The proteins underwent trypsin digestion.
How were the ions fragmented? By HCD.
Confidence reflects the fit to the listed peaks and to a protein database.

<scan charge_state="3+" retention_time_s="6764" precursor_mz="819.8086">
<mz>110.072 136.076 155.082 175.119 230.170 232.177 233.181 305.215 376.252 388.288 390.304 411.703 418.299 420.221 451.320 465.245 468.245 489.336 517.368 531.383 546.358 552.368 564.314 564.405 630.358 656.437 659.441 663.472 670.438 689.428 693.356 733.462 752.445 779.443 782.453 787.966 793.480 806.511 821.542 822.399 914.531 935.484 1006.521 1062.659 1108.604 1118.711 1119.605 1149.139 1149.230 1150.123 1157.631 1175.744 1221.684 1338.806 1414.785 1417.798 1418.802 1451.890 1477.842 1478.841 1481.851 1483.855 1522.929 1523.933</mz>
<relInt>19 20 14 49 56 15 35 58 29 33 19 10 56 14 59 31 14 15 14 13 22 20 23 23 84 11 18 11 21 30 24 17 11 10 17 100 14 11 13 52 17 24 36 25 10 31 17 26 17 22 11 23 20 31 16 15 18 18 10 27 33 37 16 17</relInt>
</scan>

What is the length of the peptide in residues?
Residues: 16.

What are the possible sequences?
[+304.2071]-C[+57.0215]VEELALYLK[+304.2071]PLSSAR 0.99

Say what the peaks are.
imm(Y) 136.076, y1 175.119, intact tag 305.215, y4 420.221, b1 465.245, b2 564.314, y6 630.358, b3 693.356, internal-YLK[+304.2071]P 806.511, b4 822.399, b10++ 914.531, b5 935.484, b6 1006.521, y7 1062.659, b7 1119.605, y8 1175.744, y9 1338.806, y10 1451.890, y11 1522.929, y11 iso1 1523.933

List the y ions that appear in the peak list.
y1, y4, y6, y7, y8, y9, y10 and y11.

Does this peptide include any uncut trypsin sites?
No site was missed.